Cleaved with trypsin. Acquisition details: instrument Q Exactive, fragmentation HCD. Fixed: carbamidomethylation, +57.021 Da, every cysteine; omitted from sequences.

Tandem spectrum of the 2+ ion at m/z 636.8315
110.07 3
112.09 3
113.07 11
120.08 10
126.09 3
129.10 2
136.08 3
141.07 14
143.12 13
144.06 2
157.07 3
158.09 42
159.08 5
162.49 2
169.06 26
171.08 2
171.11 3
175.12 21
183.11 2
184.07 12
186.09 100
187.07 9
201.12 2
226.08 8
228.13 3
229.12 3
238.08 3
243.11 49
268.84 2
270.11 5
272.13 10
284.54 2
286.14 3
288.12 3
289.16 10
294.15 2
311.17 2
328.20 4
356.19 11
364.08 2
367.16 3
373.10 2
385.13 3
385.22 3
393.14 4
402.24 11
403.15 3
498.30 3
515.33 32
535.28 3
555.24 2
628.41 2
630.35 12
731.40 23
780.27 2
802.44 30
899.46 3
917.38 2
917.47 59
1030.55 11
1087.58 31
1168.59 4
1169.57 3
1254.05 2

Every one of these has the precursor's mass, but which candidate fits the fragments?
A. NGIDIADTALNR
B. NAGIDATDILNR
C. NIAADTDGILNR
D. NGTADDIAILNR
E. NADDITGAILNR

B = NAGIDATDILNR. b and y ions that find a matching peak: 3 for A, 13 for B, 5 for C, 4 for D and 6 for E.

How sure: 99%
Explained peaks:
186.09	b(2)+
917.47	y(8)+
243.11	b(3)+
158.09	a(2)+
515.33	y(4)+
1087.58	y(10)+
802.44	y(7)+
169.06	b(2)-NH3+
731.40	y(6)+
175.12	y(1)+
143.12	internal GI-CO
630.35	y(5)+
356.19	b(4)+
402.24	y(3)+
1030.55	y(9)+
289.16	y(2)+
272.13	y(2)-NH3+
187.07	internal DA
226.08	b(3)-NH3+
159.08	internal DA-CO
270.11	internal DAT-H2O
328.20	a(4)+
385.22	y(3)-NH3+
229.12	internal ID
171.11	internal GI
288.12	internal DAT
403.15	internal DATD
286.14	internal GID
228.13	internal LN
535.28	y(10)-H2O++
112.09	R-NH3 immonium
899.46	y(8)-H2O+
498.30	y(4)-NH3+
201.12	internal ID-CO